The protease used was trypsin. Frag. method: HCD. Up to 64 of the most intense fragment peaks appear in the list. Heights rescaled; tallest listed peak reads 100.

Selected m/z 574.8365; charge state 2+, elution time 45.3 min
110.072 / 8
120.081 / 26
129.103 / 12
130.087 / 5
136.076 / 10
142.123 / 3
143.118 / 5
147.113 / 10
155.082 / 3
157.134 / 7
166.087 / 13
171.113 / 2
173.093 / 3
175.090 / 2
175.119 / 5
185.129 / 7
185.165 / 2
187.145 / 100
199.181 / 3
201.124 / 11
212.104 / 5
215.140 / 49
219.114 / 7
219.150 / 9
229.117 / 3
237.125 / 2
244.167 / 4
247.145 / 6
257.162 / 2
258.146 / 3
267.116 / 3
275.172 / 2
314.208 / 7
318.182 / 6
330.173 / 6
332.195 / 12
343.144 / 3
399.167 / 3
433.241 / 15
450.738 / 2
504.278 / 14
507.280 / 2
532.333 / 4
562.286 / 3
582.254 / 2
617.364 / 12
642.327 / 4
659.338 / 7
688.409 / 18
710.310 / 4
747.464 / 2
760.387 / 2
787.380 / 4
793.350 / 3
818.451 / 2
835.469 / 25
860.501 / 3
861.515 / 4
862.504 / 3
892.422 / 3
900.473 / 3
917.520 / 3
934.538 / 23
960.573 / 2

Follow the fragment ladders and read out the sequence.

The precursor ion (m/z 574.8365, charge 2+) has a neutral mass of 1147.658 Da.

y ions: C-terminus first, starting mass water plus a proton (19.018):
y1 147.113: +128.095 = K
y2 275.172: +128.059 = Q
y3 332.195: +57.023 = G
y4 433.241: +101.046 = T
y5 504.278: +71.037 = A
y6 617.364: +113.086 = L/I
y8 835.469: +218.105 = a gap (could be A + F, in either order)
y9 934.538: +99.069 = V
Step from the last y ion to MH+: 214.13 = a gap (could be L/I + T, in either order)

b series read N-terminus first; origin at a proton (1.007):
b2 215.140: +214.133 = a gap (could be L/I + T, in either order)
b3 314.208: +99.068 = V

Combined: (214.133 Da)V(218.105 Da)LATGQK. These steps give only the mass of each gap. Each L may be isoleucine.

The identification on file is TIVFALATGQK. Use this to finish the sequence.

Gap 214.133 -> TI (214.132)
Gap 218.105 -> FA (218.106)
Whole peptide: calculated 1147.660 Da, measured 1147.658.

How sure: 99%
Assigned peaks: {"120.081": "imm F", "129.103": "y1-H2O+", "130.087": "y1-NH3+", "147.113": "y1+", "155.082": "internal AT-H2O", "157.134": "internal AL-CO", "173.093": "internal AT", "185.129": "internal AL", "187.145": "a2+", "215.140": "b2+", "219.114": "internal FA", "219.150": "internal VF-CO", "247.145": "internal VF", "257.162": "y2-H2O+", "258.146": "y2-NH3+", "275.172": "y2+", "314.208": "b3+", "318.182": "internal VFA", "332.195": "y3+", "433.241": "y4+", "504.278": "y5+", "617.364": "y6+", "818.451": "y8-NH3+", "835.469": "y8+", "917.520": "y9-NH3+", "934.538": "y9+"}